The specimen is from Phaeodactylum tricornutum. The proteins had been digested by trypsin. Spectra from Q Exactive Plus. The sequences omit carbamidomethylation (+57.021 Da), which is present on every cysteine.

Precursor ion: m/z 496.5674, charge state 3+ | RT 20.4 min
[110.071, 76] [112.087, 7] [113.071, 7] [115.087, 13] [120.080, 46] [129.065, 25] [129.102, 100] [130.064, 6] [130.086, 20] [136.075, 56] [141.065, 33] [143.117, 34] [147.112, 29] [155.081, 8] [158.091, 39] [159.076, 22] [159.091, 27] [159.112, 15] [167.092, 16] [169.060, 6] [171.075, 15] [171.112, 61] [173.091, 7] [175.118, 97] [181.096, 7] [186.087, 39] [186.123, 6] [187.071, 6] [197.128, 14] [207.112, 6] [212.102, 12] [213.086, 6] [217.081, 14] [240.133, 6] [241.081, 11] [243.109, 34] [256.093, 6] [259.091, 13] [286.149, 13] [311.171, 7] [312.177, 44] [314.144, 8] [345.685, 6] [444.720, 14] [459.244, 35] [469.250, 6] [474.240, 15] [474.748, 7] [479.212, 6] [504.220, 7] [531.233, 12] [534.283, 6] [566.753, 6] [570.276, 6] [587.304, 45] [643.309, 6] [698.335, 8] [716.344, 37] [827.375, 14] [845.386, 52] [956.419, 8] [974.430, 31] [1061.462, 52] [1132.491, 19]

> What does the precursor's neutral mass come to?
Applying (m/z − 1.00728) × 3 yields 1486.680 Da.

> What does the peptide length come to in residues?
Residues: 13.

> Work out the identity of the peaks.
ion	m/z
immonium H	110.071
immonium R-NH3	112.087
immonium F	120.080
internal GA	129.065
internal AS-H2O	141.065
a2	143.117
y1-NH3	158.091
internal AS	159.076
b2	171.112
y1	175.118
internal AN	186.087
internal SE	217.081
internal EE-H2O	241.081
internal GAN	243.109
internal EE	259.091
y2	312.177
internal GANA	314.144
y3	459.244
y8(2+)	531.233
y9(2+)	566.753
y4-NH3	570.276
y4	587.304
y5-H2O	698.335
y5	716.344
y6-H2O	827.375
y6	845.386
y7-H2O	956.419
y7	974.430
y8	1061.462
y9	1132.491

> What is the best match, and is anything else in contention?
  LGANASEEEQFHR (0.99)

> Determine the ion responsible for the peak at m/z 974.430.
The m/z 974.430 peak is y7, meaning the last 7 residues (EEEQFHR), charge 1+.

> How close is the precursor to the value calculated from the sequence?
A theoretical m/z of 496.5673 puts the error at +0.2 ppm.